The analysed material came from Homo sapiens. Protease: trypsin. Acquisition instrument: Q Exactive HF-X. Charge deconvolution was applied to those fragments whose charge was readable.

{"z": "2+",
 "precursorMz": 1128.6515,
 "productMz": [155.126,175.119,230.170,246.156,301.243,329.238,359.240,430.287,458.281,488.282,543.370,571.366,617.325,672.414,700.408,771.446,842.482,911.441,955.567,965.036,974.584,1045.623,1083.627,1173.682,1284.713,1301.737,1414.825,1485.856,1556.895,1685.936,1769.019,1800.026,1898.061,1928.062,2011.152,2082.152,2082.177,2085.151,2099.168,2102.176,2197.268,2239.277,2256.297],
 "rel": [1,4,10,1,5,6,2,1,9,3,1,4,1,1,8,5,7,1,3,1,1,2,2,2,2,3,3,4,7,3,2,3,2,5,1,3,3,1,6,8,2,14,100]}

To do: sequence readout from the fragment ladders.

The 2+ precursor at m/z 1128.6515 corresponds to a neutral mass of 2255.288 Da.

y ions, from the C-terminus, starting at water plus a proton (19.018):
y1 175.119: +156.101 = R
y2 246.156: +71.037 = A
y3 359.240: +113.084 = L/I
y4 488.282: +129.042 = E
y5 617.325: +129.043 = E
y6 974.584: +357.259 = K(+229.16)
y7 1045.623: +71.039 = A
y8 1173.682: +128.059 = Q
y9 1301.737: +128.055 = Q
y10 1414.825: +113.088 = L/I
y11 1485.856: +71.031 = A
y12 1556.895: +71.039 = A
y13 1685.936: +129.041 = E
y15 1928.062: +242.126 = a gap consistent with E + L/I
What remains between the final y ion and the whole peptide (MH+)? 328.23 = V with the terminal +229.16

Series: b; read from: N-terminus; start: a proton (1.007):
b1 329.238: +328.231 = V with the terminal +229.16
b2 458.281: +129.043 = E
b3 571.366: +113.085 = L/I
b4 700.408: +129.042 = E
b5 771.446: +71.038 = A
b6 842.482: +71.036 = A
b7 955.567: +113.085 = L/I
b8 1083.627: +128.060 = Q
b? 1769.019: +685.392 = a gap, left open
b? 1898.061: +129.042 = E
b? 2011.152: +113.091 = L/I
b? 2082.177: +71.025 = A
Interval from the last b ion to the full peptide (MH+ less H2O): 156.11 = R

It matches (tmt)-VELEAALQQAK(tmt)EELAR, which is 2255.289 Da by calculation. These steps cannot tell L from I.

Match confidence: 0.99
Fragment matches: 175.12 -> y1+ +R, 246.16 -> y2+ +A, 359.24 -> y3+ +L, 488.28 -> y4+ +E, 617.33 -> y5+ +E, 974.58 -> y6+ +K(tmt), 1045.62 -> y7+ +A, 1173.68 -> y8+ +Q, 1301.74 -> y9+ +Q, 1414.83 -> y10+ +L, 1485.86 -> y11+ +A, 1556.90 -> y12+ +A, 1685.94 -> y13+ +E, 1928.06 -> y15+ +EL, 329.24 -> b1+ +(tmt)-V, 458.28 -> b2+ +E, 571.37 -> b3+ +L, 700.41 -> b4+ +E, 771.45 -> b5+ +A, 842.48 -> b6+ +A, 955.57 -> b7+ +L, 1083.63 -> b8+ +Q, 1769.02 -> b12+, 1898.06 -> b13+ +E, 2011.15 -> b14+ +L, 2082.18 -> b15+ +A, 1284.71 -> y9-NH3+, 301.24 -> a1+, 430.29 -> a2+, 543.37 -> a3+, 672.41 -> a4+, 2256.30 -> precursor+, 230.17 -> whole tag